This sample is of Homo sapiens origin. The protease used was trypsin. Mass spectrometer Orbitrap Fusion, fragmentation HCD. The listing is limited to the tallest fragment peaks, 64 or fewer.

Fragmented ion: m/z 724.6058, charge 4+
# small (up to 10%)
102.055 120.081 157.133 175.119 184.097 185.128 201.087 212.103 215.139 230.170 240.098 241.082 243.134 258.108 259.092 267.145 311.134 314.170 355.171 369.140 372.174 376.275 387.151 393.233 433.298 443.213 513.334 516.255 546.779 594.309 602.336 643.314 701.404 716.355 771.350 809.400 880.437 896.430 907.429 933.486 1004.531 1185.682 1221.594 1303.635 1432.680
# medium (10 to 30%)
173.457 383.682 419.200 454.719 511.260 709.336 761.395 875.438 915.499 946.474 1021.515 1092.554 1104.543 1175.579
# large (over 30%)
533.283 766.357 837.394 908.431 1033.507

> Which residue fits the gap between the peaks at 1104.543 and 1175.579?
A residue mass of 71.037, that of alanine (A), matches the observed gap of 71.036.

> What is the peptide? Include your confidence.
(+229.16)-YSNDGAALAELEEQAASANK(+100.02)PNFR
Estimated probability: 0.90
Next best: n/a

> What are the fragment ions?
immonium E at 102.055 | immonium F at 120.081 | int(AL-CO) at 157.133 | y_1 at 175.119 | int(AL) at 185.128 | int(AE) at 201.087 | int(PN) at 212.103 | int(EL-CO) at 215.139 | tag ion at 230.170 | int(EQ-H2O) at 240.098 | int(EE-H2O) at 241.082 | int(EL) at 243.134 | int(EQ) at 258.108 | int(EE) at 259.092 | y_4++ at 267.145 | int(LAE) at 314.170 | int(EEQ-H2O) at 369.140 | int(ELE) at 372.174 | int(EEQ) at 387.151 | b_1 at 393.233 | y_3-NH3 at 419.200 | int(AELE) at 443.213 | y_4-NH3 at 516.255 | y_4 at 533.283 | b_3 at 594.309 | y_11-H2O++ at 643.314 | b_4 at 709.336 | y_5 at 761.395 | b_5 at 766.357 | a_6 at 809.400 | b_6 at 837.394 | y_6 at 875.438 | a_7 at 880.437 | b_7 at 908.431 | y_7 at 946.474 | b_8 at 1021.515 | y_8 at 1033.507 | b_9 at 1092.554 | y_9 at 1104.543 | y_10 at 1175.579 | b_10 at 1221.594 | y_11 at 1303.635 | y_12 at 1432.680

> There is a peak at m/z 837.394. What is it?
The ion b_6 gives the peak at m/z 837.394; it corresponds to the first 6 residues (YSNDGA), charge 1+.

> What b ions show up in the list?
b1, b3, b4, b5, b6, b7, b8, b9 and b10.

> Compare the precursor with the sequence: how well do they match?
Expected m/z 724.6044; deviation +1.9 ppm.